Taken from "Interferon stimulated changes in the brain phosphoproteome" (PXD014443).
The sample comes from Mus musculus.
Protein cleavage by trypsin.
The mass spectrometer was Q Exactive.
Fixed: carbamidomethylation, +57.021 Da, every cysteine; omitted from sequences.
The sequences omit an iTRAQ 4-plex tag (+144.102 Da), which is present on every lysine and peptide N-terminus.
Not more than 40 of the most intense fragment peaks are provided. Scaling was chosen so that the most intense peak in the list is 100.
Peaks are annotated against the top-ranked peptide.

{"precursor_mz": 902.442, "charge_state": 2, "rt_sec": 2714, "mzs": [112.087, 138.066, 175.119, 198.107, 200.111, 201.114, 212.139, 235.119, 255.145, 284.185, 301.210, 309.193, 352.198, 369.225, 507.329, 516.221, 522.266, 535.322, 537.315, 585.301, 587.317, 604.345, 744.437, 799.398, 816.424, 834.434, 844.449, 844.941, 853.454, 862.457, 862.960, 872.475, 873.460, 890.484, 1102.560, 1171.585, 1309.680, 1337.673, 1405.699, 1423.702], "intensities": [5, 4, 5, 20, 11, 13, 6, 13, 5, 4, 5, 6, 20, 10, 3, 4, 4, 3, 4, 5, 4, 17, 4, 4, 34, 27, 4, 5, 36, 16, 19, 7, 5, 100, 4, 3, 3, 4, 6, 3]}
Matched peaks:
immonium R-NH3 112.087
y1 175.119
PH internal 235.119
y2-NH3 255.145
b1 301.210
y3-NH3 352.198
y3 369.225
a3 507.329
PGAQPA internal 522.266
b3 535.322
y5 537.315
b10-H3PO4(2+) 585.301
b4-H3PO4 604.345
b6-H3PO4 816.424
precursor-H3PO4(2+) 853.454
y9-NH3 873.460
y9 890.484
y11 1102.560
y12-H3PO4 1171.585
b12-H3PO4 1337.673
y14-H3PO4 1405.699
Top hit: RPHS(ph)PDPGAQPAPPR, 0.99
Modified residues: phosphorylation on S4; Calculated mass: 1802.8699 Da; Bonds covered: 7 of 14; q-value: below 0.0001; Protein: Selenoprotein N (Selenon, D3Z2R5); Protein positions: 10-24; Observed mass: 1802.869 Da; Residues whose order the peaks leave open: P2-H3, P5-D6, P7-Q10, P11-A12